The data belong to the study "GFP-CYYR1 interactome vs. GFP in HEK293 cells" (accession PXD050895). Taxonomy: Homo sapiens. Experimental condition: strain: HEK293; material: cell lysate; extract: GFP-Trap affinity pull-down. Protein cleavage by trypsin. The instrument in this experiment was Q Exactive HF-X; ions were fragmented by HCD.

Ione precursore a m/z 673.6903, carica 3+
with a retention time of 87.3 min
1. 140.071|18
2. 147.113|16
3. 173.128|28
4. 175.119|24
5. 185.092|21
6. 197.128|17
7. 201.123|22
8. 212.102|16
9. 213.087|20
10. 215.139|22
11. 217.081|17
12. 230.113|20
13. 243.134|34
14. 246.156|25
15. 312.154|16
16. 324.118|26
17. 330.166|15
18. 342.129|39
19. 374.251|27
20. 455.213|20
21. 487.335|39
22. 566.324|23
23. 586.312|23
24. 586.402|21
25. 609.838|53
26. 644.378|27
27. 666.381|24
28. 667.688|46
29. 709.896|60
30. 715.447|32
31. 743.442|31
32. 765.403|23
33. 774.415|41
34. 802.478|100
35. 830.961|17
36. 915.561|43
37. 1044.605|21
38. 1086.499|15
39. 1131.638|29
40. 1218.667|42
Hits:
* QTELESLSSELSEVLKAR - 99%
Modifications: none
Theoretical neutral mass: 2018.0532 Da
Cleavages seen: 16 of 17
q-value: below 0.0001
Source protein: Golgin subfamily A member 4 (GOLGA4, Q13439)
Location: 683-700
Species: Homo sapiens
Precursor neutral mass: 2018.049 Da
Stretches of unproven order: Q1-T2
Peak assignments:
1. 140.071|18 <unknown>
2. 147.113|16 <unknown>
3. 173.128|28 <internal SL-CO>
4. 175.119|24 <y1>
5. 185.092|21 <unknown>
6. 197.128|17 <unknown>
7. 201.123|22 <internal SL>
8. 212.102|16 <b2-H2O>
9. 213.087|20 <b2-NH3>
10. 215.139|22 <internal EL-CO>
11. 217.081|17 <internal ES>
12. 230.113|20 <b2>
13. 243.134|34 <internal EL>
14. 246.156|25 <y2>
15. 312.154|16 <internal LES-H2O>
16. 324.118|26 <unknown>
17. 330.166|15 <internal LES>
18. 342.129|39 <b3-NH3>
19. 374.251|27 <y3>
20. 455.213|20 <b4-NH3>
21. 487.335|39 <y4>
22. 566.324|23 <y10^2+>
23. 586.312|23 <unknown>
24. 586.402|21 <y5>
25. 609.838|53 <y11^2+>
26. 644.378|27 <unknown>
27. 666.381|24 <y12^2+>
28. 667.688|46 <precursor-H2O^3+>
29. 709.896|60 <y13^2+>
30. 715.447|32 <y6>
31. 743.442|31 <unknown>
32. 765.403|23 <unknown>
33. 774.415|41 <y14^2+>
34. 802.478|100 <y7>
35. 830.961|17 <y15^2+>
36. 915.561|43 <y8>
37. 1044.605|21 <y9>
38. 1086.499|15 <b10-H2O>
39. 1131.638|29 <y10>
40. 1218.667|42 <y11>